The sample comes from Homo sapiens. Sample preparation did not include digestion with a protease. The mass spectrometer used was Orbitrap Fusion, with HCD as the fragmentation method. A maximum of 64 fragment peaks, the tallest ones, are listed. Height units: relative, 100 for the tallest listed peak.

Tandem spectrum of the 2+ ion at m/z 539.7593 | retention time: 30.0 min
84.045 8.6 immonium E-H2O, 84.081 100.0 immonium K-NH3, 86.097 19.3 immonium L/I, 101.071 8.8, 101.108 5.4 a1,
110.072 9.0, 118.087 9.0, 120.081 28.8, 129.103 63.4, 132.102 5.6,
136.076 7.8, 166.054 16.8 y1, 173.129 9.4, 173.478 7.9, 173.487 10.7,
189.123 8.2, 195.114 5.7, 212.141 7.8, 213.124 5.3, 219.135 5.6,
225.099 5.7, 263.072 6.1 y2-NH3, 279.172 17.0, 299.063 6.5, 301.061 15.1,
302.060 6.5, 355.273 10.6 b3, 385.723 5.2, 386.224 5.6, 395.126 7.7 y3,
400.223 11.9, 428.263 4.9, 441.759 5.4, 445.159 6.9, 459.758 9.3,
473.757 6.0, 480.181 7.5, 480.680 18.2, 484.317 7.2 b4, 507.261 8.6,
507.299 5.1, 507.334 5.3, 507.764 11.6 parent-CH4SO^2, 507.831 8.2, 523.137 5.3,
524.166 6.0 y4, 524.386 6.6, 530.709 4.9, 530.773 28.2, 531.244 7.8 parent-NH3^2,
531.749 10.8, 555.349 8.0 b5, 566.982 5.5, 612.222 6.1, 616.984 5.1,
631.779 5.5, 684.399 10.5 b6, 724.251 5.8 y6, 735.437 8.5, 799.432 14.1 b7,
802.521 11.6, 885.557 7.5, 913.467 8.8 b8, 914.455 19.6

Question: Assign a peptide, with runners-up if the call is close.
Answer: KLIEAEDNM[+15.9949] (very strong)

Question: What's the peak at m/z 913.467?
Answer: The ion b8 gives the peak at m/z 913.467; it corresponds to the first 8 residues (KLIEAEDN), charge 1+.

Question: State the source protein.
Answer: Small nuclear ribonucleoprotein Sm D3 (SNRPD3, P62318), residues 31 to 39.